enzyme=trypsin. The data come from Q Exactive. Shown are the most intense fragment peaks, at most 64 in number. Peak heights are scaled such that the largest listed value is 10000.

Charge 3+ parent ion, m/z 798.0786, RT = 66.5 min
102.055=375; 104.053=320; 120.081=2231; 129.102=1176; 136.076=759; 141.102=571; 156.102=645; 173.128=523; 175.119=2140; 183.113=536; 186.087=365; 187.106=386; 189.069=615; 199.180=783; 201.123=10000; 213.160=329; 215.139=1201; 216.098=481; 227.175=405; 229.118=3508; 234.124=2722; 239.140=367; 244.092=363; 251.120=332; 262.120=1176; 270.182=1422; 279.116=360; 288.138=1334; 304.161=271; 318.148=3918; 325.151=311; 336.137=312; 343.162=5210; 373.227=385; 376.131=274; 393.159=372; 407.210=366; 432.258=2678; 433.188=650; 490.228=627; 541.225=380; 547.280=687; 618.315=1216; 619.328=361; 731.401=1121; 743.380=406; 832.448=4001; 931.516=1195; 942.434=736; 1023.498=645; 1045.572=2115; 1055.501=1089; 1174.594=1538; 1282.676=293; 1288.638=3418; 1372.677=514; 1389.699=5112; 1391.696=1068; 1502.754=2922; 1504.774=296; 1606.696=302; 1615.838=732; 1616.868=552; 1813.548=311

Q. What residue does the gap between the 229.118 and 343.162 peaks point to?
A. It works out to 114.044, which fits asparagine (N) (residue mass 114.043).

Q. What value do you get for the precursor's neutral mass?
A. The neutral mass is 2391.214 Da, from (m/z − 1.00728) × 3.

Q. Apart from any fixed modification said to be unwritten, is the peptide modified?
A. No modifications to list.

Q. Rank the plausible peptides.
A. DINFMGVIITNENVTLADKER, 99%

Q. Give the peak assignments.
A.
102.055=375 immonium E; 104.053=320 immonium M; 120.081=2231 immonium F; 129.102=1176 none; 136.076=759 none; 141.102=571 none; 156.102=645 none; 173.128=523 none; 175.119=2140 y1; 183.113=536 none; 186.087=365 none; 187.106=386 none; 189.069=615 MG internal; 199.180=783 II-28 internal; 201.123=10000 a2; 213.160=329 VI internal; 215.139=1201 IT internal; 216.098=481 TN internal; 227.175=405 II internal; 229.118=3508 b2; 234.124=2722 NF-28 internal; 239.140=367 none; 244.092=363 NE internal; 251.120=332 FM-28 internal; 262.120=1176 NF internal; 270.182=1422 GVI internal; 279.116=360 FM internal; 288.138=1334 MGV internal; 304.161=271 y2; 318.148=3918 none; 325.151=311 b3-18; 336.137=312 FMG internal; 343.162=5210 b3; 373.227=385 none; 376.131=274 none; 393.159=372 NFM internal; 407.210=366 none; 432.258=2678 y3; 433.188=650 none; 490.228=627 b4; 541.225=380 none; 547.280=687 y4; 618.315=1216 y5; 619.328=361 none; 731.401=1121 y6; 743.380=406 y13-17^2; 832.448=4001 y7; 931.516=1195 y8; 942.434=736 none; 1023.498=645 none; 1045.572=2115 y9; 1055.501=1089 none; 1174.594=1538 y10; 1282.676=293 none; 1288.638=3418 y11; 1372.677=514 y12-17; 1389.699=5112 y12; 1391.696=1068 none; 1502.754=2922 y13; 1504.774=296 none; 1606.696=302 none; 1615.838=732 y14; 1616.868=552 none; 1813.548=311 none